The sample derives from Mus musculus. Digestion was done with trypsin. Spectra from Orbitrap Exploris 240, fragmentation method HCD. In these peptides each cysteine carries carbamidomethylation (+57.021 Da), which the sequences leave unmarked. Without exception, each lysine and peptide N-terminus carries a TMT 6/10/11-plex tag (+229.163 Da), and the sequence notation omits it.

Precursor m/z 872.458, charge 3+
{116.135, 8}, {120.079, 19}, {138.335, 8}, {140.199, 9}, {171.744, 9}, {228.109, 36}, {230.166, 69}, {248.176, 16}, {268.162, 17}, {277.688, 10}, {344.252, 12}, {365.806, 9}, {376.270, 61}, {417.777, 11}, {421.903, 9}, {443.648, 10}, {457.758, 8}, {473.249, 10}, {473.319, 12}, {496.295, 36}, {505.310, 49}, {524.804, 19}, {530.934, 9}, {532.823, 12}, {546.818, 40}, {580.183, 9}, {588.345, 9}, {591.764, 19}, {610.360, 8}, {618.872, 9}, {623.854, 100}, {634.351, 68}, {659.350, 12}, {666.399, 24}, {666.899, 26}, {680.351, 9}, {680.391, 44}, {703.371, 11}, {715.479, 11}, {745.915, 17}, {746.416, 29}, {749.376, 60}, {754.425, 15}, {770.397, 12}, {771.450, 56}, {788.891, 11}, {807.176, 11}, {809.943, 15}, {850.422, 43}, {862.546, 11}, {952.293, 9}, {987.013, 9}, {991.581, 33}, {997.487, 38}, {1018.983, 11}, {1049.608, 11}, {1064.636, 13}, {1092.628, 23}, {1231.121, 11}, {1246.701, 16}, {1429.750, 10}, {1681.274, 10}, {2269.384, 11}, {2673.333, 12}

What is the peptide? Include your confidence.
QKFETPGIMQFTN(deam)EEK, almost certain

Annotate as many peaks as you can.
b7²⁺ (623.854) | cleaved tag (230.166) | y3 (634.351) | y1 (376.270) | y4 (749.376) | y2 (505.310) | b8²⁺ (680.391) | y5 (850.422) | b5²⁺ (546.818) | y6 (997.487) | b4²⁺ (496.295) | b4 (991.581) | b9²⁺ iso1 (746.416) | b5 (1092.628) | Imm-F (120.079) | int. PGI (268.162) | b9²⁺ (745.915) | b7 (1246.701) | b10²⁺ (809.943) | a5 (1064.636) | b2 (715.479) | b3 (862.546)